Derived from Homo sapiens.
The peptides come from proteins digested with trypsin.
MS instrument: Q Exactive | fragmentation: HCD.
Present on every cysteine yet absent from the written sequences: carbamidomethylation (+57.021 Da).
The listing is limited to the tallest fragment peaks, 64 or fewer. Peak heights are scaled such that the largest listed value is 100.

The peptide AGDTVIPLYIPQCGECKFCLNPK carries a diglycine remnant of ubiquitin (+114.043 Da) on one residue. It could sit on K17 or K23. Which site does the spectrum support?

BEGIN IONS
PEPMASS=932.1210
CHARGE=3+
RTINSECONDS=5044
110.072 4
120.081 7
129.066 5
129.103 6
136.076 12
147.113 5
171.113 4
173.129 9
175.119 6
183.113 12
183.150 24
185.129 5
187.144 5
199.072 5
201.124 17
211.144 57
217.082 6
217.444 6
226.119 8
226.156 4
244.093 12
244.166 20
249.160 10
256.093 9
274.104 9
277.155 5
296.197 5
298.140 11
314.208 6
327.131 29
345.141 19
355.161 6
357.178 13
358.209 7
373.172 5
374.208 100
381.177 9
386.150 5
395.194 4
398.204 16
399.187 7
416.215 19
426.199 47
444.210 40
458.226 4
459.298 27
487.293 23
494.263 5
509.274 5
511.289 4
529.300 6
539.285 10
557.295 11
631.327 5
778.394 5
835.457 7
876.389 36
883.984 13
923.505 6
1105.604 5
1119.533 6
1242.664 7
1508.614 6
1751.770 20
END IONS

With the modification at K17, the peptide reads AGDTVIPLYIPQCGECK(gg)FCLNPK. Fits K17, not K23: y1 at 147.113, y2 at 244.166 and y6 at 778.394.

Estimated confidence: 0.99
Ions assigned: 120.081 (immonium F) | 129.066 (b2) | 129.103 (y1-H2O) | 136.076 (immonium Y) | 147.113 (y1) | 226.156 (y2-H2O) | 244.093 (b3) | 244.166 (y2) | 256.093 (internal-GDT-H2O) | 274.104 (internal-GDT) | 296.197 (internal-TVI-H2O) | 314.208 (internal-TVI) | 327.131 (b4-H2O) | 345.141 (b4) | 358.209 (y3) | 373.172 (internal-GDTV) | 374.208 (internal-PLY) | 386.150 (internal-PQC) | 416.215 (a5) | 426.199 (b5-H2O) | 444.210 (b5) | 487.293 (internal-IPLY) | 529.300 (a6) | 539.285 (b6-H2O) | 557.295 (b6) | 631.327 (y5) | 778.394 (y6) | 876.389 (y13++) | 1119.533 (y17++) | 1751.770 (y13)